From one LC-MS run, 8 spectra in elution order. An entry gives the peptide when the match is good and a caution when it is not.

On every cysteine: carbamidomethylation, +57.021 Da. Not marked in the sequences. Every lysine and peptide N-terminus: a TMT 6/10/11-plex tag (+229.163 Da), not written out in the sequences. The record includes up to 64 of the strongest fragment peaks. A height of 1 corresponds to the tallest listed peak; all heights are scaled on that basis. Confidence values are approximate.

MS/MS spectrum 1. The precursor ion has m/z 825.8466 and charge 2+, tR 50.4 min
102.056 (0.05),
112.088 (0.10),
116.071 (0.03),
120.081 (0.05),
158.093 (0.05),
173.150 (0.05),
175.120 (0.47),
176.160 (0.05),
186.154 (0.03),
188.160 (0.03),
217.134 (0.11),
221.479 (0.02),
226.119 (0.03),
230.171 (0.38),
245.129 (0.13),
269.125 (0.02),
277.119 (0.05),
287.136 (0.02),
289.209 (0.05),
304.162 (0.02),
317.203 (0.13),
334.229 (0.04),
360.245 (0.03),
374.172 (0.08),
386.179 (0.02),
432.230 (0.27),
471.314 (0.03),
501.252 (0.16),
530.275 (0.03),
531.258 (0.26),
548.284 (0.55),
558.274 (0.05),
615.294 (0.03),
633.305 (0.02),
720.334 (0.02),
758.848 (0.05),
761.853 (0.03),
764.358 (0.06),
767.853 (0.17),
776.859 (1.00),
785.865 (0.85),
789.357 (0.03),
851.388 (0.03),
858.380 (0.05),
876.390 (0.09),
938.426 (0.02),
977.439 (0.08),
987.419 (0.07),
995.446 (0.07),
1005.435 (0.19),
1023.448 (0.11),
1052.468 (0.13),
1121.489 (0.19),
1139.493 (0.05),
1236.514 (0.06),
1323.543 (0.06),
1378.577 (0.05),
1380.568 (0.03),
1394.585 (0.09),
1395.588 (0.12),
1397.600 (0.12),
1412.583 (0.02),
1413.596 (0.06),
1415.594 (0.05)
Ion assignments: 102.06 = imm(E), 112.09 = imm(R-NH3), 120.08 = imm(F), 158.09 = y1-NH3+, 175.12 = y1+, 217.13 = internal PF-CO, 230.17 = cleaved tag, 245.13 = internal PF, 277.12 = internal FE, 287.14 = y2-NH3+, 289.21 = a1+, 304.16 = y2+, 317.20 = b1+, 374.17 = y6-NH3++, 432.23 = b2+, 501.25 = b3-H3PO4+, 530.28 = y4-H2O+, 531.26 = y4-NH3+, 548.28 = y4+, 558.27 = b4-H3PO4+, 615.29 = b5-H3PO4+, 764.36 = y6+, 776.86 = parent-H3PO4++, 789.36 = b7-H3PO4+, 851.39 = y7+, 876.39 = b8-H3PO4+, 938.43 = y8+, 977.44 = y9-H2O+, 995.45 = y9+, 1005.44 = b9-H3PO4+, 1052.47 = y10+, 1121.49 = y11-H3PO4+, 1236.51 = y12-H3PO4+
Top hit: SDS(ph)GGSSSEPFER
Match probability: 99%
Error: +0.8 ppm; Cleavages seen: 10 of 12; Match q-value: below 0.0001

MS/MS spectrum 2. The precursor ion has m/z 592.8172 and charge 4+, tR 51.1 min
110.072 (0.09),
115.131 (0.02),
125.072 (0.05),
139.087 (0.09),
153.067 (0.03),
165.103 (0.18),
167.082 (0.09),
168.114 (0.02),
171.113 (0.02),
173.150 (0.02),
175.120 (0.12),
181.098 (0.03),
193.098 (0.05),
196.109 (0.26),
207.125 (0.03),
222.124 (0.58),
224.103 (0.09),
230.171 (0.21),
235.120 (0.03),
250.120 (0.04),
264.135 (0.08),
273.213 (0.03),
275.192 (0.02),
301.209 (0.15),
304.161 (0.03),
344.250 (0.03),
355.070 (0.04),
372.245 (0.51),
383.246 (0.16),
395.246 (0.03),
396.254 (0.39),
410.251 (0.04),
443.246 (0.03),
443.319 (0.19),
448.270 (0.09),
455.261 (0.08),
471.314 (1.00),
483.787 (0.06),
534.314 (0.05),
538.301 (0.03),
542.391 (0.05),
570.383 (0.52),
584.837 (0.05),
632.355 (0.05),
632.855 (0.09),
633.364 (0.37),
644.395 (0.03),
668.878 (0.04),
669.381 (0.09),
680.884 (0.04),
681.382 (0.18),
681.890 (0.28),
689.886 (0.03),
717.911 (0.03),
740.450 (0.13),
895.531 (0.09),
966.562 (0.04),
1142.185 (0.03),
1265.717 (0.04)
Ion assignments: 175.12 = y1+, 230.17 = cleaved tag, 273.21 = a1+, 301.21 = b1+, 344.25 = a2+, 372.25 = b2+, 443.32 = a3+, 471.31 = b3+, 542.39 = a4+, 570.38 = b4+
Top hit: AAVVTLQS(ph)AY(ph)RGMKVR
Match probability: 35%
Other candidates: AAVVT(ph)LQS(ph)AYRGMKVR (30%); AAVVT(ph)LQSAY(ph)RGMKVR (20%)

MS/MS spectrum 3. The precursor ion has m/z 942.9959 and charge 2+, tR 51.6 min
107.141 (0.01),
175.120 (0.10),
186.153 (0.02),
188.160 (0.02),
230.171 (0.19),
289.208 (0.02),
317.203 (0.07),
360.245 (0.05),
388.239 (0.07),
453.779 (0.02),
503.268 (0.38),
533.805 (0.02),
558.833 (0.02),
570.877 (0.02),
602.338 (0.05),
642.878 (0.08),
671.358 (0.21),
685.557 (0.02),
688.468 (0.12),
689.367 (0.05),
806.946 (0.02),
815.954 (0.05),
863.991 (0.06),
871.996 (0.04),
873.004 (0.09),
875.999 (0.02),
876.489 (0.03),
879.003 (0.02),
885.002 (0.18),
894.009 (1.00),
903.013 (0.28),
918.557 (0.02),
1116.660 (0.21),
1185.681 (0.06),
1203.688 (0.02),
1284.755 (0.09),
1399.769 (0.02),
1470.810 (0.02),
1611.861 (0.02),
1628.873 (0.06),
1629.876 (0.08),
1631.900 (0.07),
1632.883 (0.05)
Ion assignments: 175.12 = y1+, 230.17 = cleaved tag, 289.21 = a1+, 317.20 = b1+, 360.25 = a2+, 388.24 = b2+, 503.27 = b3+, 558.83 = y8++, 602.34 = b4+, 642.88 = y10-H3PO4++, 671.36 = b5-H3PO4+, 688.47 = y4+, 806.95 = b12-H3PO4++, 894.01 = parent-H3PO4++, 918.56 = y6+, 1116.66 = y8+, 1185.68 = y9-H3PO4+, 1284.76 = y10-H3PO4+, 1399.77 = y11-H3PO4+, 1470.81 = y12-H3PO4+
Top hit: SADVS(ph)PTTEGVKR
Match probability: 99%
Error: +0.7 ppm; Cleavages seen: 8 of 12; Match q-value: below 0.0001

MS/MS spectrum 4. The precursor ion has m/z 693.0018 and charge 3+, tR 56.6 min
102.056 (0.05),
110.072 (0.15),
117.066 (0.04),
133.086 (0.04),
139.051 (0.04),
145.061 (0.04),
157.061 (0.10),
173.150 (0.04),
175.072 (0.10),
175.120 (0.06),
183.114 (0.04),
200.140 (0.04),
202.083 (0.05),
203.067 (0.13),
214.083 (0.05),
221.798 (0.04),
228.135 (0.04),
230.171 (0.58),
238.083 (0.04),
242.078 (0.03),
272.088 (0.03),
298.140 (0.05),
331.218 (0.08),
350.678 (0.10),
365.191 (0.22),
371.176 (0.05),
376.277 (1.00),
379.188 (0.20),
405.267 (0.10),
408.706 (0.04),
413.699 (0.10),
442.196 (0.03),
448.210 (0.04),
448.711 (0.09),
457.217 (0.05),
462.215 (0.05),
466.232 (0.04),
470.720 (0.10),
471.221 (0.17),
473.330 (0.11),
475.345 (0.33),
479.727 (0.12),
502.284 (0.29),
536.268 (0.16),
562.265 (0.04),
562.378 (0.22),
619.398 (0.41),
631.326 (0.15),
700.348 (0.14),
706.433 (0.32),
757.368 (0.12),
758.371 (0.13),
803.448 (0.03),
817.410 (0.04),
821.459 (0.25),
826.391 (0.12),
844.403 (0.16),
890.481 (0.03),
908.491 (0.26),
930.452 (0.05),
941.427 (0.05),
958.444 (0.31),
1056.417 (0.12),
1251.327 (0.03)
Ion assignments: 102.06 = imm(E), 117.07 = internal GS-CO, 145.06 = internal GS, 175.07 = internal SD-CO, 200.14 = internal NL-CO, 202.08 = internal SN, 203.07 = internal SD, 228.14 = internal NL, 230.17 = cleaved tag, 331.22 = b1+, 376.28 = y1+, 475.35 = y2+, 502.28 = b3+, 562.38 = y3+, 619.40 = y4+, 631.33 = b4+, 700.35 = b5-H3PO4+, 706.43 = y5+, 757.37 = b6-H3PO4+, 803.45 = y6-H2O+, 821.46 = y6+, 844.40 = b7-H3PO4+, 890.48 = y7-H2O+, 908.49 = y7+, 958.44 = b8-H3PO4+, 1056.42 = b8+
Top hit: TGNES(ph)GSNLSDSGSVK
Match probability: 98%
Error: +2.8 ppm; Cleavages seen: 11 of 15; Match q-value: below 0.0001

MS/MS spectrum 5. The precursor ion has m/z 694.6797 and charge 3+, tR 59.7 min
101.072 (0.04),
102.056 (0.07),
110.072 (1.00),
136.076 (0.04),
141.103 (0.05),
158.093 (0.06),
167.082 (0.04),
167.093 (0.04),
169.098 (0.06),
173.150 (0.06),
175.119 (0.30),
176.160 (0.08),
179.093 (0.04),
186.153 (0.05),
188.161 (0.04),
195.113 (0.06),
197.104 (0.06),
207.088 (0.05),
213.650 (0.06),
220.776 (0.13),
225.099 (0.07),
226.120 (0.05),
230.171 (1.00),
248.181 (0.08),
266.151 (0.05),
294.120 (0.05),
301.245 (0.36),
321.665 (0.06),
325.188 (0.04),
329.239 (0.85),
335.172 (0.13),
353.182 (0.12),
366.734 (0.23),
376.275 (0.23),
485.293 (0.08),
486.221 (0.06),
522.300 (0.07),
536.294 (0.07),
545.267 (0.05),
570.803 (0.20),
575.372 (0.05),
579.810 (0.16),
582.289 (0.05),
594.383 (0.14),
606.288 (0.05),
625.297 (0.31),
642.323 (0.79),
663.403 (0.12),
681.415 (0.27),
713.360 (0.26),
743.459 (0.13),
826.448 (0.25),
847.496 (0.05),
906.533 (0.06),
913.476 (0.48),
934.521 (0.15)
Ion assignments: 102.06 = imm(E), 110.07 = imm(H), 141.10 = internal PA-CO, 158.09 = y1-NH3+, 169.10 = internal PA, 175.12 = y1+, 195.11 = internal PP, 197.10 = internal SH-CO, 207.09 = internal SH-H2O, 225.10 = internal SH, 230.17 = cleaved tag, 266.15 = internal PPA, 301.25 = a1+, 321.67 = y6++, 329.24 = b1+, 353.18 = internal PPAS, 536.29 = b9-H3PO4++, 545.27 = y5+, 579.81 = b10-H3PO4++, 594.38 = b4+, 625.30 = y6-NH3+, 642.32 = y6+, 663.40 = b5-H2O+, 681.42 = b5+, 713.36 = y7+, 826.45 = y8+, 847.50 = b7-H3PO4+, 913.48 = y9+, 934.52 = b8-H3PO4+
Top hit: VPPASPS(ph)SHSLAPPSGER
Match probability: 60%
Other candidates: VPPASPSS(ph)HSLAPPSGER (35%); VPPAS(ph)PSSHSLAPPSGER (5%)

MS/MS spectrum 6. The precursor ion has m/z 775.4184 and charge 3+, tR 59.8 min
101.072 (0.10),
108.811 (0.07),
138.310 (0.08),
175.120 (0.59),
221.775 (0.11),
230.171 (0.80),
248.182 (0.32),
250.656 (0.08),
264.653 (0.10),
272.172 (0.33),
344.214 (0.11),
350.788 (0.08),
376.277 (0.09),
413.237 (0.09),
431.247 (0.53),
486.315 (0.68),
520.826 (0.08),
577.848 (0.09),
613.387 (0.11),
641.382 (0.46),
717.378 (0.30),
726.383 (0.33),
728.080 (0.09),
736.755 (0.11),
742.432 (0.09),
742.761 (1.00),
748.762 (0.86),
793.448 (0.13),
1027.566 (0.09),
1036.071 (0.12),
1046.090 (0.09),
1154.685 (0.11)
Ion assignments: 101.07 = imm(Q), 175.12 = y1+, 230.17 = cleaved tag, 344.21 = b2+, 413.24 = b3-H2O+, 431.25 = b3+, 486.32 = y6++, 520.83 = y7-H3PO4++, 577.85 = y9-H3PO4++, 613.39 = a5+, 641.38 = b5+, 742.43 = b6+, 742.76 = parent-H3PO4+++, 793.45 = y13-H3PO4++, 1154.69 = y9-H3PO4+
Top hit: GGSPLTTTQGGS(ph)PTKLQR
Match probability: 85%
Error: +1.3 ppm; Cleavages seen: 6 of 17

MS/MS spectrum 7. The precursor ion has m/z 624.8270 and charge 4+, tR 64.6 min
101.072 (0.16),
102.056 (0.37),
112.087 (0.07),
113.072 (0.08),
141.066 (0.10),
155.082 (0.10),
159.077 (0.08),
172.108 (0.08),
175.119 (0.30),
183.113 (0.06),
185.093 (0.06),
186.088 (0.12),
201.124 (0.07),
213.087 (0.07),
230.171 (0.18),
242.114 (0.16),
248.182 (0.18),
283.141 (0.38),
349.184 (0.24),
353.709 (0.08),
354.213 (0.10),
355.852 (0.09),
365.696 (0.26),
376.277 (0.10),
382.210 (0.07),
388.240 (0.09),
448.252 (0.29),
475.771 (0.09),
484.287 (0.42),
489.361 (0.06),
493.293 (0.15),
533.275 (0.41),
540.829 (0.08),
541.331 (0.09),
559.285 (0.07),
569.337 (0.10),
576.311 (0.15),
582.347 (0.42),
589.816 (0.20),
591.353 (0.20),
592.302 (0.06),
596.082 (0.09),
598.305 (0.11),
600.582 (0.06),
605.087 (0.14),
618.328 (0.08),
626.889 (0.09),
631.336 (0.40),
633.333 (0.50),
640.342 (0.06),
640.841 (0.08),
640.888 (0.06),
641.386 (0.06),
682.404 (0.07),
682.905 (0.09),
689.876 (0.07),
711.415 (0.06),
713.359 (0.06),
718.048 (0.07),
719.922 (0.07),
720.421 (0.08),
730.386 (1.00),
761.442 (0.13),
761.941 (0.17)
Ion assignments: 101.07 = imm(Q), 102.06 = imm(E), 112.09 = imm(R-NH3), 141.07 = internal TG-H2O, 155.08 = internal PG, 159.08 = internal TG, 175.12 = y1+, 183.11 = internal TV-H2O, 186.09 = internal GQ, 201.12 = internal TV, 230.17 = cleaved tag, 283.14 = internal PGQ, 349.18 = y3+, 355.85 = b6+++, 365.70 = y7++, 382.21 = internal PGQV, 448.25 = y4+, 484.29 = b6-H3PO4++, 533.28 = b6++, 540.83 = b7-H3PO4++, 541.33 = b7-H3PO4++ iso1, 559.29 = y5-NH3+, 576.31 = y5+, 589.82 = b7++, 591.35 = b8-H3PO4++, 631.34 = b8-H2O++, 633.33 = y6+, 640.34 = b8++, 640.84 = b8++ iso1, 640.89 = b9-H3PO4++, 641.39 = b9-H3PO4++ iso1, 689.88 = b9++, 713.36 = y7-NH3+, 719.92 = b11-H3PO4++, 720.42 = b11-H3PO4++ iso1, 730.39 = y7+
Top hit: RRS(ph)IQDLTVTGTEPGQVSSR
Match probability: 99%
Error: +3.7 ppm; Cleavages seen: 10 of 19; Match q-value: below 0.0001

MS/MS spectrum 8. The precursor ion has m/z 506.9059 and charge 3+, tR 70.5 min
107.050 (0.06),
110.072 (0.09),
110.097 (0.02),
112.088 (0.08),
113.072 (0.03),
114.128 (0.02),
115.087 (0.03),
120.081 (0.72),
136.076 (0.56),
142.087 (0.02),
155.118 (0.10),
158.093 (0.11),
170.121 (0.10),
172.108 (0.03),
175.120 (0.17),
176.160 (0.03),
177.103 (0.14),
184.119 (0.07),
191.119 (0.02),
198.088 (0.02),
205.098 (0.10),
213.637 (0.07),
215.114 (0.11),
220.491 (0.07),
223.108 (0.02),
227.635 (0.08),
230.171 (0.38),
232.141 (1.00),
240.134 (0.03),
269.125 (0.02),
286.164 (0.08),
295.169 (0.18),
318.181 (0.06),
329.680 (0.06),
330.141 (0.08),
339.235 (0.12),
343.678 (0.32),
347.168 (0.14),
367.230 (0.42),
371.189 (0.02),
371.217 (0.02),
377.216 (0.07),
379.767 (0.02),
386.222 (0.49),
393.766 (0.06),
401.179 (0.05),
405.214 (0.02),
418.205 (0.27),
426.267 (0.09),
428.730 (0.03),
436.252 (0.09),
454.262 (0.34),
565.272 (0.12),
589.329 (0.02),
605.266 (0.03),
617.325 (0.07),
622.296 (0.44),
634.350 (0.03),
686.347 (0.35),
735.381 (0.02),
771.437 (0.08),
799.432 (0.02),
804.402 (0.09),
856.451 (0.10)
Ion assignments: 110.07 = imm(H), 112.09 = imm(R-NH3), 120.08 = imm(F), 136.08 = imm(Y), 158.09 = y1-NH3+, 175.12 = y1+, 177.10 = internal GF-CO, 184.12 = b1++, 205.10 = internal GF, 215.11 = y2-NH3+, 227.64 = b2++, 230.17 = cleaved tag, 232.14 = y2+, 318.18 = internal LGF, 330.14 = y3-NH3+, 339.24 = a1+, 343.68 = b4-H3PO4++, 347.17 = y3+, 367.23 = b1+, 401.18 = y4-NH3+, 418.21 = y4+, 426.27 = a2+, 428.73 = b6-H3PO4++, 436.25 = b2-H2O+, 454.26 = b2+, 565.27 = y5+, 589.33 = a3+, 605.27 = y6-NH3+, 617.33 = b3+, 622.30 = y6+, 686.35 = b4-H3PO4+, 735.38 = y7+, 799.43 = b5-H3PO4+, 804.40 = y8-H3PO4+, 856.45 = b6-H3PO4+
Top hit: HSYS(ph)LGFADGR
Match probability: 99%
Error: +6.0 ppm; Cleavages seen: 10 of 10; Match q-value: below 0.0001

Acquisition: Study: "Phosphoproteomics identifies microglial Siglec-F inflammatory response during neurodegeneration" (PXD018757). Organism(s): Mus musculus. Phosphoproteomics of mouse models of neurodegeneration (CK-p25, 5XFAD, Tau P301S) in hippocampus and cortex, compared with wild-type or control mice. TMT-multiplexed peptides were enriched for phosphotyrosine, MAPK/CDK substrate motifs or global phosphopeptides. The sample: method: TMT labelled, phosphopeptide enrichment, LC-MS/MS. Digestion protease: trypsin. Fragmented by HCD.